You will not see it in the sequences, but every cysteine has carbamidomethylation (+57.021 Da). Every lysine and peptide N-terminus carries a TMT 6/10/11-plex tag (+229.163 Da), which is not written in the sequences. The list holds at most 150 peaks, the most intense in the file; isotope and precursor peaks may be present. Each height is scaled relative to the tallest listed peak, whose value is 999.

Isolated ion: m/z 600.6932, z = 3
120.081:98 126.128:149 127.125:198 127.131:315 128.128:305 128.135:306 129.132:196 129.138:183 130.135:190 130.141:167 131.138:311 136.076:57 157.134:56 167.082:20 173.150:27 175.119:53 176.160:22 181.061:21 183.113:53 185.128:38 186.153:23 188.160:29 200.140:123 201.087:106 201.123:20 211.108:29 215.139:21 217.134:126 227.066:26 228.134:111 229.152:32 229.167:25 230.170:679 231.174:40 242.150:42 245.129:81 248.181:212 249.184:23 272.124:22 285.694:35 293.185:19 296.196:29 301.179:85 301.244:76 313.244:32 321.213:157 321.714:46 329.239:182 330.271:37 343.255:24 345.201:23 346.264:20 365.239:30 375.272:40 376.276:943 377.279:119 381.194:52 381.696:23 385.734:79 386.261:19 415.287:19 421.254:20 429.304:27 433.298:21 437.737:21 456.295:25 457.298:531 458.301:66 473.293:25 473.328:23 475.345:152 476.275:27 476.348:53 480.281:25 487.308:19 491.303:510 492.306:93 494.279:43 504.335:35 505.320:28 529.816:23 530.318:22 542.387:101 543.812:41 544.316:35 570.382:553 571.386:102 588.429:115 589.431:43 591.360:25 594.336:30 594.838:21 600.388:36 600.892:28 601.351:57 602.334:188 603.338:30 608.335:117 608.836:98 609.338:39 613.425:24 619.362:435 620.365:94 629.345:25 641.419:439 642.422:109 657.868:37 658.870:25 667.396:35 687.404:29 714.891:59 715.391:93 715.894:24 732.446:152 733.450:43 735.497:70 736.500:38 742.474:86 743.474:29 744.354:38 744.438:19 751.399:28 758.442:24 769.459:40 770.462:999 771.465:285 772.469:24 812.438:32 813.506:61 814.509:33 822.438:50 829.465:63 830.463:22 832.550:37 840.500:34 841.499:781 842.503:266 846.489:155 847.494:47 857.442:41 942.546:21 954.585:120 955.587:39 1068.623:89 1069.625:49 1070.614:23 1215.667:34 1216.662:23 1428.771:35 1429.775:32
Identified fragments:
376.276 y1
491.303 y2
619.362 y3
732.446 y4
846.489 y5
329.239 b1
457.298 b2
570.382 b3
641.419 b4
770.462 b5
841.499 b6
954.585 b7
1068.623 b8
473.293 y2-H2O
601.351 y3-H2O
602.334 y3-NH3
301.179 y3-H2O++
829.465 y5-NH3
942.546 y6-NH3
301.244 a1
429.304 a2
542.387 a3
613.425 a4
813.506 a6
157.134 internal-IA-CO
185.128 internal-IA
200.140 internal-IN-CO
201.087 internal-AE
228.134 internal-IN
242.150 internal-QI
272.124 internal-AEA
230.170 whole tag
126.128 reporter ion
127.125 reporter ion
127.131 reporter ion
128.128 reporter ion
128.135 reporter ion
129.132 reporter ion
129.138 reporter ion
130.135 reporter ion
130.141 reporter ion
131.138 reporter ion
231.174 whole tag M+1
377.279 y1 M+1
458.301 b2 M+1
492.306 y2 M+1
571.386 b3 M+1
603.338 y3-NH3 M+1
620.365 y3 M+1
642.422 b4 M+1
733.450 y4 M+1
771.465 b5 M+1
772.469 b5 M+2
814.509 a6 M+1
830.463 y5-NH3 M+1
842.503 b6 M+1
847.494 y5 M+1
955.587 b7 M+1
1069.625 b8 M+1
Interpretation: VQIAEAINLQDK
Match probability: 99%
Elemental formula: C74[13C]8H140N18[15N]2O24; Theoretical neutral mass: 1799.0558 Da; Cleavages seen: 11 of 11; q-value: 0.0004; From protein: GTPase-activating protein and VPS9 domain-containing protein 1 (GAPVD1, Q14C86); Residues the ladder does not order: none

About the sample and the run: Sample species: Homo sapiens. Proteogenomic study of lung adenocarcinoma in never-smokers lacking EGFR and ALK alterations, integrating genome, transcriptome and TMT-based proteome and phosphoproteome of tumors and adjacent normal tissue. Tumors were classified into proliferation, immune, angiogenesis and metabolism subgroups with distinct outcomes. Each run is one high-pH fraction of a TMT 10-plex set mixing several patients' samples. Experimental condition: material: lung tissue; clinical group: never-smoker lung adenocarcinoma without EGFR or ALK alteration; extract: tryptic peptides, high-pH reversed-phase fraction, global proteome; fraction: 2. Protease: trypsin. Precursors were fragmented using HCD; instrument: Q Exactive.